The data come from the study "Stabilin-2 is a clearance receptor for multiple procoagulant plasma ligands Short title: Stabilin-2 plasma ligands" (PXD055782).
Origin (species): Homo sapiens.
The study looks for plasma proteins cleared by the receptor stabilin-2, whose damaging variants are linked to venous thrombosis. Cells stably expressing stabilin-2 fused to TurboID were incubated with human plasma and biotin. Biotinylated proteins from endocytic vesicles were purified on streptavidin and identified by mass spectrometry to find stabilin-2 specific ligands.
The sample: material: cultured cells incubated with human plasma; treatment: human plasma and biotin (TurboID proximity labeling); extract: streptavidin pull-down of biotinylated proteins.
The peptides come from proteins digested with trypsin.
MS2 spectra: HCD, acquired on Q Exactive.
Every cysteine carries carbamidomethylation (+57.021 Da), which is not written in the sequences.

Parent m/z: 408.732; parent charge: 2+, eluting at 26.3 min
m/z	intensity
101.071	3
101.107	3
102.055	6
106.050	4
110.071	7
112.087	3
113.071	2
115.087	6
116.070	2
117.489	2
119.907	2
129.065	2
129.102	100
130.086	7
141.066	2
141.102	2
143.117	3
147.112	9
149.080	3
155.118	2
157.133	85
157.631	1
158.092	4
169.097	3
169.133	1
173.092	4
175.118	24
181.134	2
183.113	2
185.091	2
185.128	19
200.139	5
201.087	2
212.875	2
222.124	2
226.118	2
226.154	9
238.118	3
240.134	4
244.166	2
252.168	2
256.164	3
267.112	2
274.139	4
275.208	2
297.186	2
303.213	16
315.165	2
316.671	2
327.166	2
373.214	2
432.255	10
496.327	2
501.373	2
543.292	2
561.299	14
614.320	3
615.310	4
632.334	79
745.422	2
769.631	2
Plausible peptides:
  AIAEEKR	confident, 99%
Monoisotopic mass: 815.4501 Da
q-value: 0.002
Organism: Homo sapiens
Measured neutral mass: 815.449 Da
Order not shown by the fragments: none
Marked peaks:
* 101.107 = Imm-K
* 102.055 = Imm-E
* 112.087 = Imm-R-NH3
* 157.133 = a2
* 158.092 = y1-NH3
* 173.092 = int(AE-CO)
* 175.118 = y1
* 185.128 = b2
* 201.087 = int(AE)
* 256.164 = b3
* 303.213 = y2
* 316.671 = y5 2+
* 373.214 = y6 2+
* 432.255 = y3
* 543.292 = y4-H2O
* 561.299 = y4
* 614.320 = y5-H2O
* 615.310 = y5-NH3
* 632.334 = y5
* 745.422 = y6